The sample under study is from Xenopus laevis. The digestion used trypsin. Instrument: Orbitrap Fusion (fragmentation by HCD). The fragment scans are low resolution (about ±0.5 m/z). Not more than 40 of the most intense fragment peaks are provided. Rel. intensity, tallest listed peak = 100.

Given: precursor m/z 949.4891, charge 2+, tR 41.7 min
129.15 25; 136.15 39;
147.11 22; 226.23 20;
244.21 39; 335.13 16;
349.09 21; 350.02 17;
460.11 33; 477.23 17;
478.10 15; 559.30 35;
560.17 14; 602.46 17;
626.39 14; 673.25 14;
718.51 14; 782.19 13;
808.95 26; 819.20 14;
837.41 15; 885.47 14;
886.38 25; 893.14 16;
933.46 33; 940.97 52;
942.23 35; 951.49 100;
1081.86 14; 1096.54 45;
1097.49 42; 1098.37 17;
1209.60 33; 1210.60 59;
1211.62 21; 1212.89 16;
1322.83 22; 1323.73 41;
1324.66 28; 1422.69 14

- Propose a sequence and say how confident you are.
  QGYQVILYTDDTTRPK
P(correct): 0.99

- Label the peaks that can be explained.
  147.11: y1, 244.21: y2, 602.46: y5, 933.46: y8, 1096.54: y9, 1209.60: y10, 1322.83: y11, 885.47: y15++, 349.09: b3, 477.23: b4, 129.15: y1-H2O, 226.23: y2-H2O, 460.11: b4-NH3, 559.30: b5-NH3, 940.97: prec-H2O++, 136.15: Imm-Y, 560.17: b5-NH3 13C

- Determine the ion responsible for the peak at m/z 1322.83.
  The peak at m/z 1322.83 belongs to y11, i.e. the last 11 residues (ILYTDDTTRPK), charge 1+.

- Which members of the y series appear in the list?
  y1, y2, y5, y8, y9, y10, y11 and y15.

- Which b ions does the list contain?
  b3 and b4.

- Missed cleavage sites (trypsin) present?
  No.